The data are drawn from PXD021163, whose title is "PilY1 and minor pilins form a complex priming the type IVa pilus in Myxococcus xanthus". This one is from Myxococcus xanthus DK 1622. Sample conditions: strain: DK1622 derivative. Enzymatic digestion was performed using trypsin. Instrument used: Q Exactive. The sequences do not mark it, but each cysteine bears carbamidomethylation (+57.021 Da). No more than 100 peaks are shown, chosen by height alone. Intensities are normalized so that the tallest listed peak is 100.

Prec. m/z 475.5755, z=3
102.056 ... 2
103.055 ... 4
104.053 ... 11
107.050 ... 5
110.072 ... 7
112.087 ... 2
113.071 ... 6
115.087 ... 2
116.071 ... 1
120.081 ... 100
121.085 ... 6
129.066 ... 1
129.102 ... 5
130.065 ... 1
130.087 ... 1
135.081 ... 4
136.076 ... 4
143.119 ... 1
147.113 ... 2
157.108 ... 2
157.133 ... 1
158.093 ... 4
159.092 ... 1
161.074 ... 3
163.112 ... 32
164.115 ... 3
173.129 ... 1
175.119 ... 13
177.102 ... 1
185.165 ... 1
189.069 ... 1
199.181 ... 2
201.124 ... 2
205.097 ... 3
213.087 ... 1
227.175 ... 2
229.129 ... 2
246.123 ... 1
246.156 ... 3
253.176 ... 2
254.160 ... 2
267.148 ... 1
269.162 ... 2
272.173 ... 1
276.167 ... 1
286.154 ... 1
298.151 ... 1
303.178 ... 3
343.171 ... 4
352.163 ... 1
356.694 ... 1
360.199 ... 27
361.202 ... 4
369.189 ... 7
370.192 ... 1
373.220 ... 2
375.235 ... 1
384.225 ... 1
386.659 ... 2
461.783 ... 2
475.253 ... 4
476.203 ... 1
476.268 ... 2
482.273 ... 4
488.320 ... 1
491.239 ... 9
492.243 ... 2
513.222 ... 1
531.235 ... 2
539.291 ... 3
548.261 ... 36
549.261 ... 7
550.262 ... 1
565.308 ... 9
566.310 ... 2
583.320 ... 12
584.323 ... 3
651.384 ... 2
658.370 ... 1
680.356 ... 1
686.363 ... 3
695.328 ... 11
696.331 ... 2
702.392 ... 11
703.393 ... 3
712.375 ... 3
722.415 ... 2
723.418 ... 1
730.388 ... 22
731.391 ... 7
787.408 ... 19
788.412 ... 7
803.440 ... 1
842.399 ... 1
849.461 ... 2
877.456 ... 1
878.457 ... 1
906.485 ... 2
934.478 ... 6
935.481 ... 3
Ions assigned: 175.119 y1 +R, 246.156 y2 +A, 303.178 y3 +G, 360.199 y4 +G, 491.239 y5 +M, 246.123 y5++, 548.261 y6 +G, 695.328 y7 +F, 842.399 y8 +F, 254.160 b2 +RP, 369.189 b3 +D, 482.273 b4 +L, 583.320 b5 +T, 730.388 b6 +F, 877.456 b7 +F, 934.478 b8 +G, 157.108 y1-H2O, 158.093 y1-NH3, 229.129 y2-NH3, 286.154 y3-NH3, 343.171 y4-NH3, 531.235 y6-NH3, 352.163 b3-NH3, 565.308 b5-H2O, 712.375 b6-H2O, 356.694 b6-H2O++, 702.392 a6, 849.461 a7, 906.485 a8, 129.066 int GA, 161.074 int GM-CO, 177.102 int FG-CO, 189.069 int GM, 205.097 int FG, 213.087 int PD, 104.053 imm(M), 112.087 imm(R-NH3), 120.081 imm(F), 121.085 imm(F) iso1, 361.202 y4 iso1, 370.192 b3 iso1, 492.243 y5 iso1, 549.261 y6 iso1, 550.262 y6 iso2, 566.310 b5-H2O iso1, 584.323 b5 iso1, 696.331 y7 iso1, 703.393 a6 iso1, 731.391 b6 iso1, 878.457 b7 iso1, 935.481 b8 iso1
Best hit: RPDLTFFGMGGAR [near certain]
PTMs: none
Molecular formula: C63H97N19O17S
Theoretical neutral mass: 1423.7031 Da
Matched intensity: 71%
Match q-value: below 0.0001